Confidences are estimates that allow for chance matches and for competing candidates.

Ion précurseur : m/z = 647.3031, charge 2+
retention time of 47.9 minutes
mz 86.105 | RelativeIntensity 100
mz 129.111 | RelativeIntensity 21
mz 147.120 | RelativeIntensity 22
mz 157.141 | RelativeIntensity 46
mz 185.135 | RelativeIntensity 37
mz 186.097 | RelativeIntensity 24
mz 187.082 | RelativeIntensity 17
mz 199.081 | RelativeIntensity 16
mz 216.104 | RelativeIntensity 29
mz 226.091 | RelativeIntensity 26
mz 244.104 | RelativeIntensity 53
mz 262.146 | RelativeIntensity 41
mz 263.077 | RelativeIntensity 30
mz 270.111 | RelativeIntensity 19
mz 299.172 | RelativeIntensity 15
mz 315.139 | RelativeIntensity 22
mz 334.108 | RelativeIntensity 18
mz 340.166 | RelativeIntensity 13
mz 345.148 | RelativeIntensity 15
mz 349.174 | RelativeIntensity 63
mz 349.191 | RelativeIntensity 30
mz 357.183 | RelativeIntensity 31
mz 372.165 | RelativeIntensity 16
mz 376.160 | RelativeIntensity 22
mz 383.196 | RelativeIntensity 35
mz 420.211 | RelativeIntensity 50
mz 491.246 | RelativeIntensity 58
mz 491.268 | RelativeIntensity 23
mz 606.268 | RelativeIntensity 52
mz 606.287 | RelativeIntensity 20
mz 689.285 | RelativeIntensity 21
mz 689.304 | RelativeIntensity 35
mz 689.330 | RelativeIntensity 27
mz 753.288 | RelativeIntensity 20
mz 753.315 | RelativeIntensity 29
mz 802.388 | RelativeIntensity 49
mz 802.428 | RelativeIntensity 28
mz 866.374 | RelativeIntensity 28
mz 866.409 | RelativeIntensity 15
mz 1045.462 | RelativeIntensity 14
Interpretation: LANELM(+15.99)DAASDK
Reliability: 99%
Formula: C52H88N14O22S | Monoisotopic mass: 1292.5918 Da | Order taken from the database: L1-N3, D11-K12
Fragment assignments: y3 349.17 | y5 491.25 | y6 606.27 | y4 420.21 | y2 262.15 | y7 753.32 | internal-M(+15.99)DA 334.11 | b3 299.17 | y8 866.41

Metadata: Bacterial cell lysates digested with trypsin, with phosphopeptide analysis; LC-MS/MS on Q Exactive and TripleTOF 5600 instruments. Recorded for this sample: organism: Helicobacter pylori. Proteins were cut into peptides with trypsin.